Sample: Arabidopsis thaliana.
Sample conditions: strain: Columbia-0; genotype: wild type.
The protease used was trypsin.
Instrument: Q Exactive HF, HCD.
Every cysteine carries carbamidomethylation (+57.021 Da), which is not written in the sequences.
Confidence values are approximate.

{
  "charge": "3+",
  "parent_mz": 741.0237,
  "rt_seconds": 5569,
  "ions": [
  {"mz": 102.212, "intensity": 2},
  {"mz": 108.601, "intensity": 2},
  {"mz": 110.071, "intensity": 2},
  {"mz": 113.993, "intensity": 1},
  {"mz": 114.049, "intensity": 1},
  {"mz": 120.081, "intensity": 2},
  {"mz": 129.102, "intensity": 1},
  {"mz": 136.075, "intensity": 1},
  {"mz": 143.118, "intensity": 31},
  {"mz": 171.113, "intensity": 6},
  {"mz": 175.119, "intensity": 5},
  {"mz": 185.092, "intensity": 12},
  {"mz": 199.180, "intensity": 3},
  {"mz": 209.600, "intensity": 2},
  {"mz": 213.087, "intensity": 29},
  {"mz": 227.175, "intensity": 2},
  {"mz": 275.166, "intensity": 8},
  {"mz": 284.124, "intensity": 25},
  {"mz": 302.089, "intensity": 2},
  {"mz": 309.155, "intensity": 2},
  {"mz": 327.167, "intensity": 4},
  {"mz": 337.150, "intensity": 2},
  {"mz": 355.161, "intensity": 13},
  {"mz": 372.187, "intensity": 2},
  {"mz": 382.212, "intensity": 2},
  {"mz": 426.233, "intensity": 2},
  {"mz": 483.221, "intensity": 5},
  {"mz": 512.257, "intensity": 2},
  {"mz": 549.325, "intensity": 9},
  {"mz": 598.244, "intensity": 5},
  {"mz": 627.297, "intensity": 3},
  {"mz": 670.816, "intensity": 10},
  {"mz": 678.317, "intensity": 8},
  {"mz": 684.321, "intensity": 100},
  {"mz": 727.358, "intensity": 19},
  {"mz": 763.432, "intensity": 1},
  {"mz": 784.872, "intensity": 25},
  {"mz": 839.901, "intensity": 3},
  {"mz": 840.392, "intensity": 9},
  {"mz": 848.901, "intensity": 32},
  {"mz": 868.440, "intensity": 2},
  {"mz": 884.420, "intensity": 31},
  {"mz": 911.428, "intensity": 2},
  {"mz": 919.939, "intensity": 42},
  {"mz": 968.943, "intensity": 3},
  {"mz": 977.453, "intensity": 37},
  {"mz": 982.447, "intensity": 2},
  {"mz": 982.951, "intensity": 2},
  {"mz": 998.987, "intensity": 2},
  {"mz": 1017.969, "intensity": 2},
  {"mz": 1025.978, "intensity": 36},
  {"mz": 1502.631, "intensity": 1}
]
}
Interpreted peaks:
y1+ +R 175.12
y4+ +AFR 549.33
y4++ 275.17
y6++ +VD 382.21
y8++ +ME 512.26
y10++ +TE 627.30
y11++ +S 670.82
y12++ +L 727.36
y13++ +D 784.87
y14++ +Q 848.90
y15++ +A 884.42
y16++ +A 919.94
y17++ +D 977.45
y18++ +P 1025.98
y18+++ 684.32
b2+ +GI 171.11
y14-H2O++ 839.90
y14-NH3++ 840.39
y16-NH3++ 911.43
y17-NH3++ 968.94
a2+ 143.12
internal PD-CO 185.09
internal PD 213.09
internal PDA 284.12
internal PDAA 355.16
internal PDAAQ 483.22
internal PDAAQD 598.24
immonium F 120.08
Peptide call: GIPDAAQDLSTEMEVDAFRR
Confidence: almost certain
Matched intensity: 91%
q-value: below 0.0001
Precursor neutral mass: 2220.049 Da
Residues whose order the peaks leave open: G1-I2, T11-E12, M13-E14, V15-D16, A17-R19